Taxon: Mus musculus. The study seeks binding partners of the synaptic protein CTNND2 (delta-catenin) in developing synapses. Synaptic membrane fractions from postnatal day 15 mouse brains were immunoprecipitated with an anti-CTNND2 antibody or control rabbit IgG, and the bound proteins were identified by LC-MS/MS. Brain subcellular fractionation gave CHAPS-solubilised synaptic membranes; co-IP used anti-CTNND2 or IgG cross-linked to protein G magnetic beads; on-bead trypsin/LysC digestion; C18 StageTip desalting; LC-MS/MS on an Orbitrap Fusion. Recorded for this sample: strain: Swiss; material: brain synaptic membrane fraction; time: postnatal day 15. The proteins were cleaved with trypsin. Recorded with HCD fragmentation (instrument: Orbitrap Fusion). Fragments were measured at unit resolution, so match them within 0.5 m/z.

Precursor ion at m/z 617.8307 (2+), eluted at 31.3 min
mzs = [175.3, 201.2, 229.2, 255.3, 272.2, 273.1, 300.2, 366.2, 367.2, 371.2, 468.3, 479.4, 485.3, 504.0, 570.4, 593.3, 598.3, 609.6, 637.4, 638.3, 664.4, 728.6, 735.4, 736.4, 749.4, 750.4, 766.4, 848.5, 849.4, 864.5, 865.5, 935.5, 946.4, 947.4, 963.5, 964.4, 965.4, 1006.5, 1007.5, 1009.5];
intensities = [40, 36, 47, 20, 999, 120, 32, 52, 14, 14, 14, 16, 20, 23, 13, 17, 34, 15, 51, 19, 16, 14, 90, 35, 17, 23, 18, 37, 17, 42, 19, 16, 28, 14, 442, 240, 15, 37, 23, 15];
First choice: VEAANIHIDPR
Reliability: 99%
Mods: none | Mass error: +0.2 ppm | Share of listed intensity explained: 86% | From protein: Cadherin-8 (Cdh8, P97291) | Protein positions: 355-365 | Taxon: Mus musculus | Observed mass: 1233.647 Da | Order taken from the database: V1-E2
Annotated peaks: 175.3 y1, 201.2 a2, 229.2 b2, 255.3 y2-NH3, 272.2 y2 or a3, 300.2 b3, 485.3 b5, 504.0 y9^2, 598.3 b6, 637.4 y5, 638.3 y5 isotope, 735.4 b7, 736.4 b7 isotope, 750.4 y6, 848.5 b8, 849.4 b8 isotope, 864.5 y7, 865.5 y7 isotope, 946.4 b9-NH3, 947.4 b9-NH3 isotope, 963.5 b9, 964.4 b9 isotope, 1006.5 y9, 1007.5 y9 isotope